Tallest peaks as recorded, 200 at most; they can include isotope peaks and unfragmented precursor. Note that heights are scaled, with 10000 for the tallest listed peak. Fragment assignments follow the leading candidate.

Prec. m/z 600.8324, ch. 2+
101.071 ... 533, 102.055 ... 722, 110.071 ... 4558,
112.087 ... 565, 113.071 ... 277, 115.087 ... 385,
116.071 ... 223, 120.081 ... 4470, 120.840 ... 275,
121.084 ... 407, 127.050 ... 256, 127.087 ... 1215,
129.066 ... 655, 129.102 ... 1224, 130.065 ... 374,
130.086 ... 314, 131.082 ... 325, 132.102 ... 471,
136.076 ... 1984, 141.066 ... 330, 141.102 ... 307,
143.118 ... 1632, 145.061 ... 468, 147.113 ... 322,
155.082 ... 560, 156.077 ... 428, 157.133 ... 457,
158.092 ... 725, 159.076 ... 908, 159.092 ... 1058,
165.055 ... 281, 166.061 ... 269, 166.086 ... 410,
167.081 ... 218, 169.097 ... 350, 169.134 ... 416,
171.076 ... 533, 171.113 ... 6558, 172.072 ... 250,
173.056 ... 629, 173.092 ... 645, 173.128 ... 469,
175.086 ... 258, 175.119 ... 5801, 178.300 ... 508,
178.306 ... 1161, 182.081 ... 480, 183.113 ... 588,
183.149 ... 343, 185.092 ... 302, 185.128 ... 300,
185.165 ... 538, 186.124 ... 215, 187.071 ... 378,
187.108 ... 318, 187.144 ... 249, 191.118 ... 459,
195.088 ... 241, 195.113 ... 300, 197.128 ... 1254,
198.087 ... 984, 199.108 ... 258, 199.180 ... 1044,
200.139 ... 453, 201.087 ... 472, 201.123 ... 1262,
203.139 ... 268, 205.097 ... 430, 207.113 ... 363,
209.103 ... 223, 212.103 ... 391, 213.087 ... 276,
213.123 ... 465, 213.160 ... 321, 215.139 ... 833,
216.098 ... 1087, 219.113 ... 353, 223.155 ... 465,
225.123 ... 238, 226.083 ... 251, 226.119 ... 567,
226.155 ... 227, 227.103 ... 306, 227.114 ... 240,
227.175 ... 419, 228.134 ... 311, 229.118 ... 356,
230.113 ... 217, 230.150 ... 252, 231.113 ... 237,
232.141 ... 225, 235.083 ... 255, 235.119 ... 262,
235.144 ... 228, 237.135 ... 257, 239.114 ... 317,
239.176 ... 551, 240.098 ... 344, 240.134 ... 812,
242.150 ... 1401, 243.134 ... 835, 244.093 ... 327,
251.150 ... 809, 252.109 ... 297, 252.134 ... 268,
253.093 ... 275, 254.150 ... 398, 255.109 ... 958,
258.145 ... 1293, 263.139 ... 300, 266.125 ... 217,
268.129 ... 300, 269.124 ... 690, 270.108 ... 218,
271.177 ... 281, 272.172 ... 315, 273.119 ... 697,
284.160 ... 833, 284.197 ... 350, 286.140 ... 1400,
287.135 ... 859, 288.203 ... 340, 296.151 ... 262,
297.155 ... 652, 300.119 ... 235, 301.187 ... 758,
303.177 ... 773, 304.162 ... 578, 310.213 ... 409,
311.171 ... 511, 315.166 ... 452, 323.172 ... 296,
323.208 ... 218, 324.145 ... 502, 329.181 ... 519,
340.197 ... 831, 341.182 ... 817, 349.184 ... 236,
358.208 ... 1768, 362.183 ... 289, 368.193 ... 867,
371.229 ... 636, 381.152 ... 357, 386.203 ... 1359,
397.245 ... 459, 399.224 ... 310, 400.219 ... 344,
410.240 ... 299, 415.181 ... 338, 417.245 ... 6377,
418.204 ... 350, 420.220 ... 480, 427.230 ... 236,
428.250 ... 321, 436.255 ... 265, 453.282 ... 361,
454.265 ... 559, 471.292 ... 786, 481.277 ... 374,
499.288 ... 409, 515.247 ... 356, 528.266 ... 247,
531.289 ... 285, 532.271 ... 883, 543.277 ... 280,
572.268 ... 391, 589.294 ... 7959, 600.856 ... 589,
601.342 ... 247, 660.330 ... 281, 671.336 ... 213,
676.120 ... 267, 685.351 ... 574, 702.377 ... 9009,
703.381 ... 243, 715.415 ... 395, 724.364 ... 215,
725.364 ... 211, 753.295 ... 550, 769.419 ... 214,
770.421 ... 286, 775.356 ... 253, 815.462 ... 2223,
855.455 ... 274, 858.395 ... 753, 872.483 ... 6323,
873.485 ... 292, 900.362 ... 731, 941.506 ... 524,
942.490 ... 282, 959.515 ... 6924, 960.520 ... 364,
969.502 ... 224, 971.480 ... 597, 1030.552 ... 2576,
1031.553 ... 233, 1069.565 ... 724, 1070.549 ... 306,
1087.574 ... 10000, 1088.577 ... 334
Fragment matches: 175.12 [y1 +R]; 304.16 [y2 +E]; 417.25 [y3 +I]; 532.27 [y4 +D]; 589.29 [y5 +G]; 702.38 [y6 +L]; 815.46 [y7 +L]; 872.48 [y8 +G]; 959.52 [y9 +S]; 1030.55 [y10 +A]; 1087.57 [y11 +G]; 171.11 [b2 +IG]; 242.15 [b3 +A]; 329.18 [b4 +S]; 386.20 [b5 +G]; 499.29 [b6 +L]; 158.09 [y1-NH3]; 287.14 [y2-NH3]; 400.22 [y3-NH3]; 515.25 [y4-NH3]; 572.27 [y5-NH3]; 685.35 [y6-NH3]; 855.46 [y8-NH3]; 941.51 [y9-H2O]; 942.49 [y9-NH3]; 1069.57 [y11-H2O]; 1070.55 [y11-NH3]; 311.17 [b4-H2O]; 368.19 [b5-H2O]; 481.28 [b6-H2O]; 143.12 [a2]; 301.19 [a4]; 358.21 [a5]; 471.29 [a6]; 101.07 [int. GA-CO]; 127.05 [int. SG-H2O]; 129.07 [int. GA]; 131.08 [int. AS-CO]; 141.07 [int. AS-H2O]; 145.06 [int. SG]; 159.08 [int. AS]; 173.06 [int. GD]; 198.09 [int. GAS-H2O]; 199.18 [int. LL-CO]; 201.12 [int. DI-CO]; 215.14 [int. IE-CO]; 216.10 [int. GAS]; 225.12 [int. IE-H2O]; 227.18 [int. LL]; 229.12 [int. DI]; 240.13 [int. SGL-H2O]; 243.13 [int. IE]; 258.15 [int. SGL]; 273.12 [int. GASG]; 284.20 [int. GLL]; 286.14 [int. LGD]; 371.23 [int. SGLL]; 399.22 [int. LLGD]; 415.18 [int. GDIE]; 102.06 [E immonium]; 112.09 [R-NH3 immonium]; 703.38 [y6 13C]; 873.49 [y8 13C]; 960.52 [y9 13C]; 1031.55 [y10 13C]; 1088.58 [y11 13C]
Peptide: IGASGLLGDIER
Confidence in the match: near certain, 99%
Mods: none | Error: -0.6 ppm | Intensity explained: 61% | Source protein: Deoxyribose-phosphate aldolase (O3P69_004809, A0AAW0UC02) | Taxon: Scylla paramamosain | Neutral mass: 1199.650 Da

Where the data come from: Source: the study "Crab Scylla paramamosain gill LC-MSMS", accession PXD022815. Sample from Scylla paramamosain. enzyme=trypsin. For these measurements the instrument was Orbitrap Fusion Lumos and fragmentation was done by HCD.